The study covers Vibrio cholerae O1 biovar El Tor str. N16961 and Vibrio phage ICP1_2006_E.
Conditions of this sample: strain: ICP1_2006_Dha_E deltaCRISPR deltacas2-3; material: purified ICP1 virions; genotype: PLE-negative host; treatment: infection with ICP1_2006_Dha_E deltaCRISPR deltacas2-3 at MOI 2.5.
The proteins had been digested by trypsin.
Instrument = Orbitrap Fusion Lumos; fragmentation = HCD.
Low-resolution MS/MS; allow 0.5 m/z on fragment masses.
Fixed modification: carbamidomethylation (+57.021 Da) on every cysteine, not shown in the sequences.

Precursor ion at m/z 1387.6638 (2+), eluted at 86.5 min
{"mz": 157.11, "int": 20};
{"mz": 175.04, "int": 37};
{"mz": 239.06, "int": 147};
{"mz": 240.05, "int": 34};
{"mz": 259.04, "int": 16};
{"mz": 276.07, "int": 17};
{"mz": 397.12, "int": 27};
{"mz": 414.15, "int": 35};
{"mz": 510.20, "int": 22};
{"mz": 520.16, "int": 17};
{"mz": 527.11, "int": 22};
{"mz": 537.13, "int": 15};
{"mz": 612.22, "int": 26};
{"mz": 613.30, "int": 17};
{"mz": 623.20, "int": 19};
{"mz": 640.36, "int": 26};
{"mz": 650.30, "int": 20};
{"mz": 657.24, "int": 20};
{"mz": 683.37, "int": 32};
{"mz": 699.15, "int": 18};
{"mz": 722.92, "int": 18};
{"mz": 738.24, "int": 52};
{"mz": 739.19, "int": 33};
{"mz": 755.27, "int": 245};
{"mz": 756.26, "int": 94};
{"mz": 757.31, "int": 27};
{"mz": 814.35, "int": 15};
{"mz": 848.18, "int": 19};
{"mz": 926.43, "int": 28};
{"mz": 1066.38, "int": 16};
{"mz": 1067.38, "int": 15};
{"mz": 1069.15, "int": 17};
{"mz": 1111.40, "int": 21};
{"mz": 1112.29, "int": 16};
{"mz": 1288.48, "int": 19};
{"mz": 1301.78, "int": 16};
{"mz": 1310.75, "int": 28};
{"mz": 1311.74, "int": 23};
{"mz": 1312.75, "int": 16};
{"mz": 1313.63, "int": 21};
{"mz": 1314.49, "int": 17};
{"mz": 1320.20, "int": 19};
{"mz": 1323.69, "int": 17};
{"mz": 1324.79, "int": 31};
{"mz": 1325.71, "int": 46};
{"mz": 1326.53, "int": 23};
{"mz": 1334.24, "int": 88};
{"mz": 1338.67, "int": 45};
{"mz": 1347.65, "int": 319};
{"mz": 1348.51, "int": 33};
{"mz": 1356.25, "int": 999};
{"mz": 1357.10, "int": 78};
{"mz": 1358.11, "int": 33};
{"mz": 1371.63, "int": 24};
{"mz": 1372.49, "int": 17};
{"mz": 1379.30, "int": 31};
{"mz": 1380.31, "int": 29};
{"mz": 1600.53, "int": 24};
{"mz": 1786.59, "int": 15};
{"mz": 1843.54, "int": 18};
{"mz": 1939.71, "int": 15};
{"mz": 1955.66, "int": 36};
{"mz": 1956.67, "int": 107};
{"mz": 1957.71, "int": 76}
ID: RQEIIDSM[Oxidation]GENNGFTSMVVLCTTR
Posterior probability: 85%
Competing matches: RQEIIDSMGENNGFTSM[Oxidation]VVLCTTR, 15%
Too few site-determining ions to place the modification firmly.
Mass error: +10.7 ppm
Precursor neutral mass: 2773.313 Da
Marked peaks for the leading candidate:
{"mz": 157.11, "int": 20} "y1-H2O";
{"mz": 175.04, "int": 37} "y1";
{"mz": 239.06, "int": 147} "unknown";
{"mz": 240.05, "int": 34} "unknown";
{"mz": 259.04, "int": 16} "unknown";
{"mz": 276.07, "int": 17} "y2";
{"mz": 397.12, "int": 27} "b3-NH3";
{"mz": 414.15, "int": 35} "b3";
{"mz": 510.20, "int": 22} "b4-NH3";
{"mz": 520.16, "int": 17} "unknown";
{"mz": 527.11, "int": 22} "b4";
{"mz": 537.13, "int": 15} "y4";
{"mz": 612.22, "int": 26} "a5";
{"mz": 613.30, "int": 17} "unknown";
{"mz": 623.20, "int": 19} "unknown";
{"mz": 640.36, "int": 26} "b5";
{"mz": 650.30, "int": 20} "y5";
{"mz": 657.24, "int": 20} "unknown";
{"mz": 683.37, "int": 32} "unknown";
{"mz": 699.15, "int": 18} "unknown";
{"mz": 722.92, "int": 18} "unknown";
{"mz": 738.24, "int": 52} "b6-NH3";
{"mz": 739.19, "int": 33} "unknown";
{"mz": 755.27, "int": 245} "b6";
{"mz": 756.26, "int": 94} "b6 iso1";
{"mz": 757.31, "int": 27} "unknown";
{"mz": 814.35, "int": 15} "unknown";
{"mz": 848.18, "int": 19} "unknown";
{"mz": 926.43, "int": 28} "unknown";
{"mz": 1066.38, "int": 16} "unknown";
{"mz": 1067.38, "int": 15} "unknown";
{"mz": 1069.15, "int": 17} "unknown";
{"mz": 1111.40, "int": 21} "unknown";
{"mz": 1112.29, "int": 16} "unknown";
{"mz": 1288.48, "int": 19} "unknown";
{"mz": 1301.78, "int": 16} "unknown";
{"mz": 1310.75, "int": 28} "unknown";
{"mz": 1311.74, "int": 23} "unknown";
{"mz": 1312.75, "int": 16} "unknown";
{"mz": 1313.63, "int": 21} "unknown";
{"mz": 1314.49, "int": 17} "unknown";
{"mz": 1320.20, "int": 19} "unknown";
{"mz": 1323.69, "int": 17} "unknown";
{"mz": 1324.79, "int": 31} "unknown";
{"mz": 1325.71, "int": 46} "unknown";
{"mz": 1326.53, "int": 23} "unknown";
{"mz": 1334.24, "int": 88} "unknown";
{"mz": 1338.67, "int": 45} "unknown";
{"mz": 1347.65, "int": 319} "unknown";
{"mz": 1348.51, "int": 33} "unknown";
{"mz": 1356.25, "int": 999} "unknown";
{"mz": 1357.10, "int": 78} "unknown";
{"mz": 1358.11, "int": 33} "unknown";
{"mz": 1371.63, "int": 24} "y12";
{"mz": 1372.49, "int": 17} "y12 iso1";
{"mz": 1379.30, "int": 31} "unknown";
{"mz": 1380.31, "int": 29} "unknown";
{"mz": 1600.53, "int": 24} "unknown";
{"mz": 1786.59, "int": 15} "unknown";
{"mz": 1843.54, "int": 18} "unknown";
{"mz": 1939.71, "int": 15} "unknown";
{"mz": 1955.66, "int": 36} "unknown";
{"mz": 1956.67, "int": 107} "unknown";
{"mz": 1957.71, "int": 76} "unknown"